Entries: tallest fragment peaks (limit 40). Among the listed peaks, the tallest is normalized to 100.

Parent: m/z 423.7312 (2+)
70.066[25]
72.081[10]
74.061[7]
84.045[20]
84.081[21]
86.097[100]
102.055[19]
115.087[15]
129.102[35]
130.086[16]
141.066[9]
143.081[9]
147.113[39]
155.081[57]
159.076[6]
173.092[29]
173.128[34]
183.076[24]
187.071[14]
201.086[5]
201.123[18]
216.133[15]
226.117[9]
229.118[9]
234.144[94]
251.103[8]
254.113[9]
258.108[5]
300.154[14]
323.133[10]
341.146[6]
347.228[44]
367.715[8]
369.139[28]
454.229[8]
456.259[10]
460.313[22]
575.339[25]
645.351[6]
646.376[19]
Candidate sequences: {"EAADIISK": 0.99}
Chemical formula: C36H63N9O14
Calculated monoisotopic mass: 845.4494 Da
Mass error: -1.9 ppm
Explained intensity: 80%
Cleavages seen: 6 of 7
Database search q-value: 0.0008
Neutral mass: 845.448 Da
Order not fixed by the main ion series: E1-A2
Peak assignments:
y1+	147.113
y2+	234.144
y3+	347.228
y4+	460.313
y5+	575.339
y6+	646.376
b2+	201.086
y1-H2O+	129.102
y1-NH3+	130.086
y2-H2O+	216.133
b2-H2O+	183.076
b3-H2O+	254.113
b4-H2O+	369.139
a1+	102.055
a2+	173.092
int(AA-CO)	115.087
int(AA)	143.081
int(AD-CO)	159.076
int(IS-CO)	173.128
int(AD)	187.071
int(IS)	201.123
int(DI)	229.118
int(AAD)	258.108
int(ADI)	300.154
Imm-E-H2O	84.045
Imm-K-NH3	84.081
Imm-L/I	86.097

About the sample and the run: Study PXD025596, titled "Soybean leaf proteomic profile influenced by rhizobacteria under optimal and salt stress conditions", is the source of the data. Origin (species): Glycine max. Soybean seeds were inoculated with the rhizobacteria Rhizobium sp. SL42, Hydrogenophaga sp. SL48, or both, with or without Bradyrhizobium japonicum, and grown under optimal or 150 mM NaCl conditions. Leaf proteomes were compared between inoculated and control plants to study growth promotion and salt stress responses. Sample details: material: leaf; setting: growth chamber, vermiculite; time: 28 days after planting. The proteins underwent trypsin digestion. For these measurements the instrument was Q Exactive HF.